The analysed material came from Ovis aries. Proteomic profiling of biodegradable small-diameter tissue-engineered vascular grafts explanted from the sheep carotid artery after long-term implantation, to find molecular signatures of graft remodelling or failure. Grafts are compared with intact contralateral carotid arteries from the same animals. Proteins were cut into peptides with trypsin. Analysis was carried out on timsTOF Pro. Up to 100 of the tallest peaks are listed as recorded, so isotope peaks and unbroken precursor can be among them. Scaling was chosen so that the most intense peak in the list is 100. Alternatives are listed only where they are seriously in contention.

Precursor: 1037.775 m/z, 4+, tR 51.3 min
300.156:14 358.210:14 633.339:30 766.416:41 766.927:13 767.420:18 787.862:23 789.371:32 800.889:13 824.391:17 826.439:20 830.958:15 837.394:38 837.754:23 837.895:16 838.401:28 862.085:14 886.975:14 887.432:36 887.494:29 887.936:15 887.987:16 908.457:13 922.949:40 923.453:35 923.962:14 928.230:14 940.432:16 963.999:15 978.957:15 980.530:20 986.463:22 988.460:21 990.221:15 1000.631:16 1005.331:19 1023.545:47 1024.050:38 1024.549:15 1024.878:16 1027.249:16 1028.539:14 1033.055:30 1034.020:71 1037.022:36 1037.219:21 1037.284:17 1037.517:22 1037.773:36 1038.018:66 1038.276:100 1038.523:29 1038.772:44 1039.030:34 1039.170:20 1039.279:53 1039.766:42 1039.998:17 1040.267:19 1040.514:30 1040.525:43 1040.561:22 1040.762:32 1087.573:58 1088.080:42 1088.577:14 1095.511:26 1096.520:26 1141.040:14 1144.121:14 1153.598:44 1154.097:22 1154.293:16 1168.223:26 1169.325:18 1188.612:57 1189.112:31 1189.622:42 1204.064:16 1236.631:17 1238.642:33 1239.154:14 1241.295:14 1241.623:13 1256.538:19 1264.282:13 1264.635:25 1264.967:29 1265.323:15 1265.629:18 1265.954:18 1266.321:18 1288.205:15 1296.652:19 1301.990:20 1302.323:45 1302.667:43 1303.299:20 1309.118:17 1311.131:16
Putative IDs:
  MLLADQDQSWKEEVVAMQSWLQGPLKASC[+57.0215]LYGQLPK (fairly high, 90%)
Modifications: carbamidomethylation on C29
Molecular formula: C185H291N47O55S3
Calculated monoisotopic mass: 4147.0581 Da
Bond coverage: 9 of 35
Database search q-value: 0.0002
Measured neutral mass: 4147.071 Da
Order not shown by the fragments: M1-L2, A4-E13, A16-M17, W20-Q22, G23-K36
Fragment annotation: y14^2+ 766.416 | y18^2+ 1023.545 | y19^2+ 1087.573 | y21^2+ 1188.612 | y33^3+ 1264.282 | y34^3+ 1301.990 | b3 358.210 | b13^2+ 787.862 | b14^2+ 837.394 | b19^2+ 1095.511 | b22^2+ 1309.118 | b17-H2O^2+ 978.957 | precursor^4+ 1037.773 | internal LAD 300.156 | b14^2+ iso1 837.895 | b14^2+ iso2 838.401 | y18^2+ iso1 1024.050 | y18^2+ iso2 1024.549 | precursor^4+ iso1 1038.018 | precursor^4+ iso2 1038.276 | precursor^4+ iso3 1038.523 | y19^2+ iso1 1088.080 | y19^2+ iso2 1088.577 | y21^2+ iso1 1189.112 | y21^2+ iso2 1189.622 | y34^3+ iso1 1302.323 | y34^3+ iso2 1302.667